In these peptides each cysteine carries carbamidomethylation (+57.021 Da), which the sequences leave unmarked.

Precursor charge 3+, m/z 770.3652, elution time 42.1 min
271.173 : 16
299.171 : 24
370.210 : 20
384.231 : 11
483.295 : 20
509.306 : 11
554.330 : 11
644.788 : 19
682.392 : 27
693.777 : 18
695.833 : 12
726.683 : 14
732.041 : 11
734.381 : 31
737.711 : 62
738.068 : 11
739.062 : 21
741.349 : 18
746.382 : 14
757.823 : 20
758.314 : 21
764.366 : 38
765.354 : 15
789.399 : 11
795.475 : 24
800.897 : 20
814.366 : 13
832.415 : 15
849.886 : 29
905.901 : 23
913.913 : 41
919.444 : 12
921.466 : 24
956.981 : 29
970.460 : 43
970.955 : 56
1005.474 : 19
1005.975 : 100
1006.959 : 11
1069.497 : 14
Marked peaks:
832.415  y7
919.444  y8 +S
693.777  y12²⁺
757.823  y13²⁺ +K
814.366  y14²⁺ +L
849.886  y15²⁺ +A
913.913  y16²⁺ +Q
970.460  y17²⁺ +L
1005.975  y18²⁺ +A
299.171  b4
370.210  b5 +A
483.295  b6 +L
682.392  b8 +QA
795.475  b9 +L
695.833  b14²⁺
644.788  y12-H3PO4²⁺
800.897  y15-H3PO4²⁺
921.466  y17-H3PO4²⁺
956.981  y18-H3PO4²⁺
737.711  prec-H3PO4³⁺
764.366  prec-H2O³⁺
970.955  y17²⁺ M+1
Suggested sequence: AGAVALQALKGS[Phospho]QDSSENDLVR
Chance of being right: 85%
PTMs: phosphorylation on S12
Formula: C92H158N29O38P
Precursor mass error: -14.0 ppm
Intensity explained: 70%
Cleavages seen: 9 of 21
Source protein: Villin-like protein (VILL, O15195)
Measured neutral mass: 2308.074 Da
Residues whose order the peaks leave open: A1-V4, G11-D14, S16-R22

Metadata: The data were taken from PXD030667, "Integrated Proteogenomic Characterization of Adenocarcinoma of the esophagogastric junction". Taxonomy: Homo sapiens. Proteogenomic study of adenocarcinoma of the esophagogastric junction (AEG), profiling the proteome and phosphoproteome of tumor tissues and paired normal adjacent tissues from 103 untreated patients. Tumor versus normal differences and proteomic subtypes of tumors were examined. The proteins were cleaved with trypsin. The instrument in this experiment was autoflex.